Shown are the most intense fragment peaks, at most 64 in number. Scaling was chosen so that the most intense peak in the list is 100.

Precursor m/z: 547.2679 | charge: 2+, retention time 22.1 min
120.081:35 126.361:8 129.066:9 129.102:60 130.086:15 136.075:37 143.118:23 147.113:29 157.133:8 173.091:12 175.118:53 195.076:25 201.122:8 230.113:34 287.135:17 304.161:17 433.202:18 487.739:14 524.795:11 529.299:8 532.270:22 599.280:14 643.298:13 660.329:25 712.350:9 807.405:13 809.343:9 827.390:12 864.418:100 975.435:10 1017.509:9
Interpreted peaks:
mz,ion
175.118,y1+ +R
304.161,y2+ +E
433.202,y3+ +E
532.270,y4+ +V
660.329,y5+ +Q
864.418,y7+ +GF
230.113,b2+ +TQ
287.135,b3+ +G
643.298,y5-NH3+
487.739,y8-H2O++
120.081,Imm-F
Call: TQGFQVEER
Posterior probability: 99%
Formula: C46H72N14O17
Monoisotopic mass: 1092.5200 Da
Share of listed intensity explained: 51%
Bonds covered: 7 of 8
Neutral mass: 1092.521 Da
Order not shown by the fragments: T1-Q2

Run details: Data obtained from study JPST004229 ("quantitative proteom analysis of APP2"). The specimen is from Arabidopsis thaliana. Cleaved with trypsin. MS2 spectra: HCD, acquired on Orbitrap Exploris 480.